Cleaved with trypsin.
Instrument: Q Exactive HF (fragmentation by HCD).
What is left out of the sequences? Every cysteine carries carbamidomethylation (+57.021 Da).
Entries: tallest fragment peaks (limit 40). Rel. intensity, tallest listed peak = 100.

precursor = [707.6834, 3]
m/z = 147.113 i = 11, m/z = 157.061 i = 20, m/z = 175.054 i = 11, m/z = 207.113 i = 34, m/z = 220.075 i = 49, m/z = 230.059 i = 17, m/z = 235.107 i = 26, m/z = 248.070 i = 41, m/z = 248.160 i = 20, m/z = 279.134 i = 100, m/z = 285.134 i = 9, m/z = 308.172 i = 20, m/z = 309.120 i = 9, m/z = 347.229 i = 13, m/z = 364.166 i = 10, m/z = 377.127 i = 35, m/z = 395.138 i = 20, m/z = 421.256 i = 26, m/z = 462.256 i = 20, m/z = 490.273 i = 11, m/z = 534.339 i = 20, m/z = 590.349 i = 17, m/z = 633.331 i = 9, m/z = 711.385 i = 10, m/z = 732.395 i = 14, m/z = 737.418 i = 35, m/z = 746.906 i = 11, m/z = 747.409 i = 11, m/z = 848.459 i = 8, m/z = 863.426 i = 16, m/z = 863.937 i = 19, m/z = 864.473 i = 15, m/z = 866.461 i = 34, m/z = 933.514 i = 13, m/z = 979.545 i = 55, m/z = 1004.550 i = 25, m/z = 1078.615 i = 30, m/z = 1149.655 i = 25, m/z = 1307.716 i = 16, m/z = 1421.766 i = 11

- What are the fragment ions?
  {"y8": 979.545, "a2": 220.075, "b2": 248.070, "y6": 737.418, "b3-H2O": 377.127, "y7": 866.461, "internal SF-CO": 207.113, "y9": 1078.615, "internal SF": 235.107, "y10": 1149.655, "b3": 395.138, "y2": 248.160, "y4": 462.256, "b2-H2O": 230.059, "y5": 590.349, "y12": 1307.716, "y3": 347.229, "y1": 147.113, "y8^2+": 490.273, "y13": 1421.766, "y14^2+ isotope": 747.409, "y14^2+": 746.906, "y13^2+": 711.385, "y7-H2O": 848.459}

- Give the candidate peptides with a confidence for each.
  CSFSFANGTAVLEFKDVTK (99%)

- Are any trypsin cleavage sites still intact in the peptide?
  Uncut after K15; total 1.

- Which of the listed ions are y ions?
  y1, y2, y3, y4, y5, y6, y7, y8, y9, y10, y12, y13 and y14.

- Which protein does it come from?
  Titin (A0A480SN35), residues 3859 to 3877; it is shared, with other genes numbering 4.

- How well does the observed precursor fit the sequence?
  The error is +1.7 ppm relative to the theoretical m/z of 707.6822.